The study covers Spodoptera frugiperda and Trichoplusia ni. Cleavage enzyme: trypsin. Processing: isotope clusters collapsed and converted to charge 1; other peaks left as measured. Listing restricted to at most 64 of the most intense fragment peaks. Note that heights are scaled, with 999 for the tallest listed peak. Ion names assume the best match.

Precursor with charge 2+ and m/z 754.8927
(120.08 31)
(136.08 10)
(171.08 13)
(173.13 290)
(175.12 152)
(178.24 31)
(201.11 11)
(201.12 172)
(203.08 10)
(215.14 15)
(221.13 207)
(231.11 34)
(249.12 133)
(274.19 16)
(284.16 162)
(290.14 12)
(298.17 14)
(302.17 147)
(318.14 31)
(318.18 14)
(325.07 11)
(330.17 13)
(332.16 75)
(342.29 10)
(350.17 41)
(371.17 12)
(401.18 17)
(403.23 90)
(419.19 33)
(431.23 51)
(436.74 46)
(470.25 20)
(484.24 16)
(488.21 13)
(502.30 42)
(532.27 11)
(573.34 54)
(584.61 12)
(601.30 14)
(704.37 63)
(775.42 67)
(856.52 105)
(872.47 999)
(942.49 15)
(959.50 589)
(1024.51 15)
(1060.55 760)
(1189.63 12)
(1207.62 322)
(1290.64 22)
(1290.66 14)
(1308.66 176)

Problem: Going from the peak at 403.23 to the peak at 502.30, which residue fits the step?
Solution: Here the gap is 99.07, a match for valine (V) with its residue mass of 99.07.

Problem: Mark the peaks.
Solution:
* 175.12 = y1
* 290.14 = y2
* 403.23 = y3
* 502.30 = y4
* 573.34 = y5
* 704.37 = y6
* 775.42 = y7
* 872.47 = y8
* 436.74 = y8++
* 959.50 = y9
* 1060.55 = y10
* 1207.62 = y11
* 1308.66 = y12
* 201.12 = b2
* 302.17 = b3
* 284.16 = b3-H2O
* 431.23 = b4-H2O
* 532.27 = b5-H2O
* 173.13 = a2
* 203.08 = internal AM
* 215.14 = internal IT
* 221.13 = internal TF-CO
* 231.11 = internal TF-H2O
* 249.12 = internal TF
* 332.16 = internal TFT-H2O
* 350.17 = internal TFT
* 371.17 = internal PAMA
* 120.08 = F immonium

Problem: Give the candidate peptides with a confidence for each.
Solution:
  SITFTSPAMAVIDR	0.99

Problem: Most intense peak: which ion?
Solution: m/z 872.47 is due to y8, that is, the last 8 residues (PAMAVIDR), charge 1+.

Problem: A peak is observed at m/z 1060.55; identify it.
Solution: The signal at m/z 1060.55 corresponds to y10, namely the last 10 residues (TSPAMAVIDR), charge 1+.

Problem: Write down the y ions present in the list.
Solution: y1, y2, y3, y4, y5, y6, y7, y8, y9, y10, y11 and y12.